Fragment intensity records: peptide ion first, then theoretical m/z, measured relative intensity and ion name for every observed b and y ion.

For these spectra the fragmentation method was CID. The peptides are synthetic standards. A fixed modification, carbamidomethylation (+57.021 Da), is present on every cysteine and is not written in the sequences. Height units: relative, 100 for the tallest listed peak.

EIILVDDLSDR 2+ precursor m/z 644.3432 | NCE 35
243.134 9 b2+
290.146 5 y2+
356.218 13 b3+
377.178 13 y3+
410.196 1 y7++
466.738 3 y8++
469.302 13 b4+
490.262 4 y4+
523.280 18 y9++
568.370 21 b5+
579.822 1 y10++
605.289 9 y5+
683.397 3 b6+
720.316 100 y6+
798.424 2 b7+
819.384 59 y7+
911.508 6 b8+
932.468 40 y8+
998.540 3 b9+
1045.552 22 y9+
1113.567 1 b10+
1158.636 1 y10+

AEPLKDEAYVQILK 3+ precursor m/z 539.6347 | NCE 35
187.144 1 y3++
201.087 100 b2+
251.173 1 y4++
260.197 4 y2+
270.163 1 b5++
298.140 1 b3+
300.708 4 y5++
327.676 5 b6++
373.281 4 y3+
382.239 21 y6++
392.198 2 b7++
411.224 4 b4+
417.758 4 y7++
427.716 17 b8++
482.279 1 y8++
501.340 17 y4+
509.248 16 b9++
539.793 1 y9++
558.782 9 b10++
600.408 29 y5+
603.840 6 y10++
622.812 7 b11++
654.346 7 b6+
660.382 7 y11++
679.354 11 b12++
708.909 17 y12++
735.896 35 b13++
763.471 23 y6+
773.430 1 y13++
783.388 3 b7+
834.508 3 y7+
854.425 14 b8+
963.551 1 y8+
1017.489 4 b9+
1078.578 1 y9+
1116.557 1 b10+
1206.673 1 y10+
1244.616 1 b11+
1357.700 1 b12+

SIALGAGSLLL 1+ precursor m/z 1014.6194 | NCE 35
358.270 1 y3+
385.245 2 b4+
442.266 2 b5+
502.324 1 y5+
513.303 1 b6+
570.325 9 b7+
573.361 1 y6+
630.382 9 y7+
657.357 8 b8+
743.466 8 y8+
770.441 32 b9+
814.503 13 y9+
883.525 100 b10+

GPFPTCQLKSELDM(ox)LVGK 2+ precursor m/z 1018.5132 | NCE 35
302.150 5 b3+
303.203 10 y3+
399.203 2 b4+
416.287 26 y4+
500.250 38 b5+
504.258 8 y9++
515.263 5 b9++
558.779 12 b10++
563.322 92 y5+
568.305 2 y10++
623.300 10 b11++
660.281 18 b6+
678.349 33 y6+
679.842 18 b12++
737.356 19 b13++
768.892 27 y13++
788.340 25 b7+
791.433 41 y7+
810.873 17 b14++
819.415 13 y14++
867.415 28 b15++
901.424 54 b8+
916.950 21 b16++
920.476 36 y8+
941.476 24 y16++
990.002 65 y17++
1007.508 100 y9+
1029.519 37 b9+
1116.551 18 b10+
1135.603 57 y10+
1245.593 30 b11+
1248.687 46 y11+
1358.677 33 b12+
1376.745 11 y12+
1473.704 85 b13+
1536.776 6 y13+
1620.740 9 b14+
1637.824 3 y14+
1733.824 15 b15+
1734.876 52 y15+
1832.892 4 b16+

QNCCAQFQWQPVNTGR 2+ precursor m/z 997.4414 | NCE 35
333.188 2 y3+
403.139 1 b3+
447.231 7 y4+
479.249 9 y8++
543.278 1 y9++
546.299 3 y5+
616.812 1 y10++
634.207 2 b5+
643.352 100 y6+
680.841 2 y11++
716.360 2 y12++
762.266 3 b6+
771.411 24 y7+
796.375 2 y13++
876.391 9 y14++
909.334 4 b7+
933.412 33 y15++
957.490 28 y8+
1037.393 5 b8+
1085.549 18 y9+
1223.472 10 b9+
1232.617 17 y10+
1351.531 31 b10+
1360.676 7 y11+
1431.713 4 y12+
1448.583 1 b11+
1547.652 4 b12+
1591.743 3 y13+
1661.695 3 b13+
1751.774 3 y14+
1762.742 3 b14+
1819.764 4 b15+

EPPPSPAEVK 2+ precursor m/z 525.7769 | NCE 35
147.113 1 y1+
227.103 1 b2+
246.181 8 y2+
324.155 1 b3+
364.203 1 y7++
375.224 2 y3+
412.729 100 y8++
421.208 1 b4+
446.261 1 y4+
461.256 1 y9++
543.314 8 y5+
605.293 1 b6+
630.346 2 y6+
727.398 8 y7+
805.373 1 b8+
824.451 10 y8+
904.441 1 b9+